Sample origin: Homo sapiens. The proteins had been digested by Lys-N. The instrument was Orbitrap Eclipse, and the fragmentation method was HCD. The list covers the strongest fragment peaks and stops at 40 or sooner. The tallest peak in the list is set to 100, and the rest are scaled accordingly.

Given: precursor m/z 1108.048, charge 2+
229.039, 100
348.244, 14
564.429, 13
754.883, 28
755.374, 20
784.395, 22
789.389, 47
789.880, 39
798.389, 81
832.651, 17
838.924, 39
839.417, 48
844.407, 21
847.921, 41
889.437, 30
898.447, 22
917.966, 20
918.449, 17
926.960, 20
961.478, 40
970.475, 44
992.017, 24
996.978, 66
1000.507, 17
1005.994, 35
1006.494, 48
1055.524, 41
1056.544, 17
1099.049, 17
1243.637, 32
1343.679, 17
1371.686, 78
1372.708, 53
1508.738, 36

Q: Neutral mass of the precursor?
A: The calculation (m/z − 1.00728) × 2 returns 2214.081 Da.

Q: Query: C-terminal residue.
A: That is serine (S).

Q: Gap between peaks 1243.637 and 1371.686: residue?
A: It works out to 128.049, which fits glutamine (Q) (residue mass 128.059).

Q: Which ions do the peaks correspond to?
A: b15²⁺ = 798.389, b13 = 1371.686, b20-H2O²⁺ = 996.978, b16-NH3²⁺ = 839.417, y20-NH3²⁺ = 1006.494, b15-H2O²⁺ = 789.389, b19²⁺ = 970.475, b21²⁺ = 1055.524, b16²⁺ = 847.921, b19-H2O²⁺ = 961.478, b15-NH3²⁺ = 789.880, b16-H2O²⁺ = 838.924, b14 = 1508.738, b20²⁺ = 1005.994, b12 = 1243.637, b17-H2O²⁺ = 889.437, b14²⁺ = 754.883, b17²⁺ = 898.447, y9 = 844.407, b18-H2O²⁺ = 917.966, b18²⁺ = 926.960, b18-NH3²⁺ = 918.449, b9 = 1000.507, precursor-H2O²⁺ = 1099.049

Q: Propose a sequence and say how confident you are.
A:
- [+42.0106]-SGQSLTDRITAAQHSVTGSAVS | secure

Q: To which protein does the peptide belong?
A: Phosphatidylinositol-binding clathrin assembly protein (PICALM, Q13492), residues 2 to 23.

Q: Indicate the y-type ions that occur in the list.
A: y9.